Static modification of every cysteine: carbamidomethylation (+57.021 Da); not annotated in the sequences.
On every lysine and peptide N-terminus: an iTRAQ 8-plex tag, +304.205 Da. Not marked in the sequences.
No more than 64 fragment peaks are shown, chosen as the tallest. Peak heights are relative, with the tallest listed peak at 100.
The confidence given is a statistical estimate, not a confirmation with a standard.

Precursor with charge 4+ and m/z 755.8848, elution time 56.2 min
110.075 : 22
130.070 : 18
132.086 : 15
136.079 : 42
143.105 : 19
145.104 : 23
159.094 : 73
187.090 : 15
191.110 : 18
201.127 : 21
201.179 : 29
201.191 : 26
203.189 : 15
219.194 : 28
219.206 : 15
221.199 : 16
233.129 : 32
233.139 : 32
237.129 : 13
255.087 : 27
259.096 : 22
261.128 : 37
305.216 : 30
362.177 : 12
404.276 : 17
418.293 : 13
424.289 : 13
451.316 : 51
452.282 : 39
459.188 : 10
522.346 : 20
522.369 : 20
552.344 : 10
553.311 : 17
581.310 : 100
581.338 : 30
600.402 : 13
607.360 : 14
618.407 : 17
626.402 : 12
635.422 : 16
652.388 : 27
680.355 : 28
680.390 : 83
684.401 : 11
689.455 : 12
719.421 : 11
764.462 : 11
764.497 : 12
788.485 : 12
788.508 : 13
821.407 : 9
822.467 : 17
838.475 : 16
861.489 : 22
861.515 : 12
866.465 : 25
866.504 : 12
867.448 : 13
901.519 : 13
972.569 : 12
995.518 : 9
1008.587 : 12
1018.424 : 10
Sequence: FEVWPYLETYTEDAAHELAK
Confidence in the match: 90%
Competing matches: none found
Mods: only the fixed ones
Elemental formula: C127[13C]14H206N30[15N]2O41
Monoisotopic mass: 3019.5429 Da
Precursor mass error: -10.8 ppm
Intensity explained: 27%
Cleavages seen: 7 of 19
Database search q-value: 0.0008
Order not shown by the fragments: E2-V3, P5-A14, A15-H16, E17-L18
Marked peaks: imm(W) at 159.094; a1 at 424.289; y1 at 451.316; b1 at 452.282; y2 at 522.346; y3-NH3 at 618.407; a3 at 652.388; b3 at 680.390; y4 at 764.497; a4 at 838.475; b4 at 866.465; y6 at 972.569

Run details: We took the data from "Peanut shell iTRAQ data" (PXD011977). The sample analysed here came from Arachis hypogaea. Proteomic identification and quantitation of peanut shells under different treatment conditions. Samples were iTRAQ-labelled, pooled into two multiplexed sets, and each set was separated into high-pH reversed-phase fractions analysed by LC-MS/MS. Sample details: run type: fraction series; material: shell; extract: high-pH reversed-phase peptide fraction; itraq channels: mixed treatment conditions. The protease used was trypsin. Acquisition instrument: TripleTOF 5600.